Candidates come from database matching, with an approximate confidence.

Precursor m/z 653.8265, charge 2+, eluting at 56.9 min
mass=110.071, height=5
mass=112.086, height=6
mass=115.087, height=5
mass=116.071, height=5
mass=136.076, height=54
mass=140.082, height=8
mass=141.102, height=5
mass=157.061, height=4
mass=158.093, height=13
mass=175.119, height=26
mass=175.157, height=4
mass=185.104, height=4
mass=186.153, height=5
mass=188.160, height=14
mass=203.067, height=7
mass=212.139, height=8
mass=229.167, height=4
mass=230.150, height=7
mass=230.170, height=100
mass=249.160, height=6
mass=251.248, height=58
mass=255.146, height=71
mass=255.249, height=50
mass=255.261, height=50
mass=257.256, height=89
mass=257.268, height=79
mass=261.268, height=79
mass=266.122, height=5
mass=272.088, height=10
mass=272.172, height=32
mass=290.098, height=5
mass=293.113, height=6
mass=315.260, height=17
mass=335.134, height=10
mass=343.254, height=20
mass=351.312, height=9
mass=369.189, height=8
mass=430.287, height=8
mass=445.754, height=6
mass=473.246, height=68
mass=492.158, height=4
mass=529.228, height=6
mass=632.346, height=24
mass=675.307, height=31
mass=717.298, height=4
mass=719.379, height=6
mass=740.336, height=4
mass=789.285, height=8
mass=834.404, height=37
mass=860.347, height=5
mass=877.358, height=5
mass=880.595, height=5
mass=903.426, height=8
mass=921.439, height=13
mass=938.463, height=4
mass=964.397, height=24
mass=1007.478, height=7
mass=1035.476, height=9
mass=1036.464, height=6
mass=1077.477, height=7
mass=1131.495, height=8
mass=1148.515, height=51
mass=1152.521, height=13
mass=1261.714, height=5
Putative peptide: (tmt)-LSSDSDSNPR
Conf.: 99%
Also possible: none found
Modifications: a TMT 6/10/11-plex tag on the N-terminus; Molecular formula: C49[13C]4H88N15[15N]O22; Matched intensity: 43%; Taxon: Mytilus galloprovincialis; Precursor neutral mass: 1305.638 Da; Stretches of unproven order: S3-D4
Annotated peaks:
mass=110.071, height=5 = ?
mass=112.086, height=6 = imm(R-NH3)
mass=115.087, height=5 = ?
mass=116.071, height=5 = ?
mass=136.076, height=54 = ?
mass=140.082, height=8 = ?
mass=141.102, height=5 = ?
mass=157.061, height=4 = ?
mass=158.093, height=13 = y1-NH3
mass=175.119, height=26 = y1
mass=175.157, height=4 = ?
mass=185.104, height=4 = ?
mass=186.153, height=5 = ?
mass=188.160, height=14 = ?
mass=203.067, height=7 = ?
mass=212.139, height=8 = ?
mass=229.167, height=4 = ?
mass=230.150, height=7 = ?
mass=230.170, height=100 = tag ion
mass=249.160, height=6 = ?
mass=251.248, height=58 = ?
mass=255.146, height=71 = y2-NH3
mass=255.249, height=50 = ?
mass=255.261, height=50 = ?
mass=257.256, height=89 = ?
mass=257.268, height=79 = ?
mass=261.268, height=79 = ?
mass=266.122, height=5 = ?
mass=272.088, height=10 = int. SSD-H2O
mass=272.172, height=32 = y2
mass=290.098, height=5 = int. SSD
mass=293.113, height=6 = ?
mass=315.260, height=17 = a1
mass=335.134, height=10 = ?
mass=343.254, height=20 = b1
mass=351.312, height=9 = ?
mass=369.189, height=8 = y3-NH3
mass=430.287, height=8 = b2
mass=445.754, height=6 = ?
mass=473.246, height=68 = y4
mass=492.158, height=4 = ?
mass=529.228, height=6 = ?
mass=632.346, height=24 = b4
mass=675.307, height=31 = y6
mass=717.298, height=4 = ?
mass=719.379, height=6 = b5
mass=740.336, height=4 = ?
mass=789.285, height=8 = ?
mass=834.404, height=37 = b6
mass=860.347, height=5 = ?
mass=877.358, height=5 = y8
mass=880.595, height=5 = ?
mass=903.426, height=8 = b7-H2O
mass=921.439, height=13 = b7
mass=938.463, height=4 = ?
mass=964.397, height=24 = y9
mass=1007.478, height=7 = ?
mass=1035.476, height=9 = b8
mass=1036.464, height=6 = ?
mass=1077.477, height=7 = ?
mass=1131.495, height=8 = ?
mass=1148.515, height=51 = ?
mass=1152.521, height=13 = ?
mass=1261.714, height=5 = ?

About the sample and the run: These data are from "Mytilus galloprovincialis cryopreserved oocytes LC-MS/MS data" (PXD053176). The sample originates from Mytilus galloprovincialis. The digest was prepared with trypsin. Analysis was carried out on LTQ Orbitrap Elite.